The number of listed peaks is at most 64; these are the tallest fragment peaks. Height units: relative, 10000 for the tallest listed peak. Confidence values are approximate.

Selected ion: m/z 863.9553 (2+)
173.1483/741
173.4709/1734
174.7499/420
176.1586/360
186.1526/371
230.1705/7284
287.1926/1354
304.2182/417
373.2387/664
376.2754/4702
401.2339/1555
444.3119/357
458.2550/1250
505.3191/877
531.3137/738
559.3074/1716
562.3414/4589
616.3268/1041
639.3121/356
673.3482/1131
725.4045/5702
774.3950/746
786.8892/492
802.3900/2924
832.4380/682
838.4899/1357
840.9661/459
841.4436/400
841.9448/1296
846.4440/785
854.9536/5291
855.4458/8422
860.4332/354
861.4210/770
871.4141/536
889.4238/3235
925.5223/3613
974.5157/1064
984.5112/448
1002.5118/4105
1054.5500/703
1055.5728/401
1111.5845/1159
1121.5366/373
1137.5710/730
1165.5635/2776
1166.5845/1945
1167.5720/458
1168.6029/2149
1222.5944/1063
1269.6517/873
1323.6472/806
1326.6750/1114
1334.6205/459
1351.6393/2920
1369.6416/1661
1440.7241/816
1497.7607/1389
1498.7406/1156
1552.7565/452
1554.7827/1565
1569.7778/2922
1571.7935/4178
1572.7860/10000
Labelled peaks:
- 855.4458: precursor-NH3++
- 230.1705: cleaved tag
- 725.4045: y4
- 854.9536: precursor-H2O++
- 376.2754: y1
- 562.3414: y3
- 1002.5118: b9
- 925.5223: y6
- 889.4238: b8
- 802.3900: b7
- 1351.6393: b12
- 1165.5635: b10
- 1168.6029: y9
- 559.3074: b4
- 401.2339: b2
- 838.4899: y5
- 287.1926: b1
- 458.2550: b3
- 1111.5845: y8
- 673.3482: b6
- 1326.6750: y11
- 974.5157: a9
- 1222.5944: b11
- 616.3268: b5
- 505.3191: y2
- 1269.6517: y10
- 1440.7241: y12
- 1323.6472: a12
- 774.3950: a7
- 531.3137: a4
- 1137.5710: a10
- 373.2387: a2
- 871.4141: b8-H2O
- 1334.6205: b12-NH3
Match: [TMT6plex]-GNGTGGESIYGEK[TMT6plex] (confident, 99%)
Modified residues: a TMT 6/10/11-plex tag on the N-terminus and a TMT 6/10/11-plex tag on K13 | Chemical formula: C68[13C]8H121N17[15N]2O26 | Error: +1.2 ppm | Intensity explained: 68% | Neutral mass: 1725.896 Da | Residues whose order the peaks leave open: none

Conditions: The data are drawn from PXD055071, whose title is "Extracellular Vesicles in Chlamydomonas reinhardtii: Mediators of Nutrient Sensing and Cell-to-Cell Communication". The origin of the sample is Chlamydomonas reinhardtii. Conditions of this sample: material: extracellular vesicles from culture medium. Digested with trypsin. Spectra from Orbitrap Fusion, fragmentation method HCD.